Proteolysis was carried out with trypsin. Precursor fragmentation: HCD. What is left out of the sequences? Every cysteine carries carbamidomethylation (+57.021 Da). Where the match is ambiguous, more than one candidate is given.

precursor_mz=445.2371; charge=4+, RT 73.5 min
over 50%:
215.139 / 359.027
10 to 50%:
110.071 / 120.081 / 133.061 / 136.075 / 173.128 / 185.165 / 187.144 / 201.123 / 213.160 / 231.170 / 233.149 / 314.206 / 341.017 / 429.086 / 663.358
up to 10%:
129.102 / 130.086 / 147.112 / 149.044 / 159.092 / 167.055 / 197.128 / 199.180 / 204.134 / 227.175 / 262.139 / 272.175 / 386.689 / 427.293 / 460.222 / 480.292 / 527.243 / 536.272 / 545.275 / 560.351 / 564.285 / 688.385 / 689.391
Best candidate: HTELPGHFIGLNTVDK, 90%
Precursor mass error: +1.9 ppm
Bonds covered: 5 of 15
Neutral mass: 1776.919 Da
Order not fixed by the main ion series: H1-H7, I9-G10, L11-V14
Matched peaks:
- 110.071: H immonium
- 120.081: F immonium
- 129.102: y1-H2O
- 130.086: y1-NH3
- 147.112: y1
- 262.139: y2
- 386.689: b7^2
- 460.222: b8^2
- 536.272: b10-H2O^2
- 545.275: b10^2